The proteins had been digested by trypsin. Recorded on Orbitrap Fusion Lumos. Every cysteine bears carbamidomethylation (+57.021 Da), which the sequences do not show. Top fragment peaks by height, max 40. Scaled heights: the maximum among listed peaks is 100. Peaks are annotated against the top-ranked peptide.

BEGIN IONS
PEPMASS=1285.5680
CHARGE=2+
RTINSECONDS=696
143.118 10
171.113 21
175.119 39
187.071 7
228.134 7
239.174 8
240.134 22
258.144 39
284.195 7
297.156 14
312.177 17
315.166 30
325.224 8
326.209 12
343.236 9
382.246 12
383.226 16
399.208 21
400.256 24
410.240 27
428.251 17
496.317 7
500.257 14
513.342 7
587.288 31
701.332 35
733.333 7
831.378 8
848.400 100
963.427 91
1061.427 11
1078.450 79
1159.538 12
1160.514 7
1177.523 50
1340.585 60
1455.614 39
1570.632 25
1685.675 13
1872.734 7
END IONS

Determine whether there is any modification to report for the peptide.
No, none to report.

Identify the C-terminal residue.
The residue is arginine (R).

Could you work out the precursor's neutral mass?
Subtract 1.00728 from the m/z and multiply the result by 2: 2569.121 Da.

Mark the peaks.
143.118 (a2) | 171.113 (b2) | 175.119 (y1) | 187.071 (int GE) | 228.134 (int GLG) | 240.134 (b3-H2O) | 258.144 (b3) | 284.195 (int LGL) | 312.177 (y2) | 315.166 (int GSLG) | 399.208 (y3) | 400.256 (a5) | 410.240 (b5-H2O) | 428.251 (b5) | 500.257 (y4) | 587.288 (y5) | 701.332 (y6) | 831.378 (y7-NH3) | 848.400 (y7) | 963.427 (y8) | 1061.427 (y9-NH3) | 1078.450 (y9) | 1177.523 (y10) | 1340.585 (y11) | 1455.614 (y12) | 1570.632 (y13) | 1685.675 (y14)

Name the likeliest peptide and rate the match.
IGSLGLGTGEDDDYVDDFNSTSHR (confidence 0.98)

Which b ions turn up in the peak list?
b2, b3 and b5.

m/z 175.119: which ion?
The signal at m/z 175.119 is annotated y1: the last residue (R), charge 1+.